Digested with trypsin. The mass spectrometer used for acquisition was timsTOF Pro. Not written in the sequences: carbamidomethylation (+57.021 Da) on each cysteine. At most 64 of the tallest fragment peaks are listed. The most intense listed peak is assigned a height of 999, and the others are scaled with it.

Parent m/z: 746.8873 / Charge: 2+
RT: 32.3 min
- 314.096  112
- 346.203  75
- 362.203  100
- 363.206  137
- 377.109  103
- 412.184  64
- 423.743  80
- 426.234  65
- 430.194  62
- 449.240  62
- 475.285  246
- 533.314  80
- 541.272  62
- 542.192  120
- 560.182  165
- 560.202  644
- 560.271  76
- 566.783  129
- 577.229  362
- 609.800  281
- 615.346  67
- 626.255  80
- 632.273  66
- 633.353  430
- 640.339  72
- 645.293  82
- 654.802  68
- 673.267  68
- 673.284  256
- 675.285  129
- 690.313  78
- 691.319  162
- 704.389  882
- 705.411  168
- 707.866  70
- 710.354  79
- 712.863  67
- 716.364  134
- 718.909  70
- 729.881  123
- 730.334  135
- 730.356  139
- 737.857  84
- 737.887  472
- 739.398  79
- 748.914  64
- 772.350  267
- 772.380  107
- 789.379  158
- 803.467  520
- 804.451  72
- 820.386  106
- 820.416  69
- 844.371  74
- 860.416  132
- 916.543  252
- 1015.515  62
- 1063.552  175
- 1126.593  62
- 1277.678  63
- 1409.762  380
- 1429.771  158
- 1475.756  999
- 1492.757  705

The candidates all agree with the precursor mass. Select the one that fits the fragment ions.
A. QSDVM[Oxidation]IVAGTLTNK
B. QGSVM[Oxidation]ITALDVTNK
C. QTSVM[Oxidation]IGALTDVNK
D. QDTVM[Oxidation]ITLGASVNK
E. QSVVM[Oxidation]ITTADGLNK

Best fit: A
b and y ions matched: 12 for A, 1 for B, 0 for C, 0 for D and 1 for E.

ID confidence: very strong, 99%
Peak assignments: 314.096 [b3-NH3] | 362.203 [y3] | 412.184 [b4-H2O] | 430.194 [b4] | 475.285 [y4] | 560.202 [b5-NH3] | 577.229 [b5] | 615.346 [y6-H2O] | 633.353 [y6] | 673.284 [b6-NH3] | 690.313 [b6] | 704.389 [y7] | 737.887 [prec-H2O++] | 772.350 [b7-NH3] | 789.379 [b7] | 803.467 [y8] | 860.416 [b8] | 916.543 [y9] | 1277.678 [y12] | 1492.757 [prec]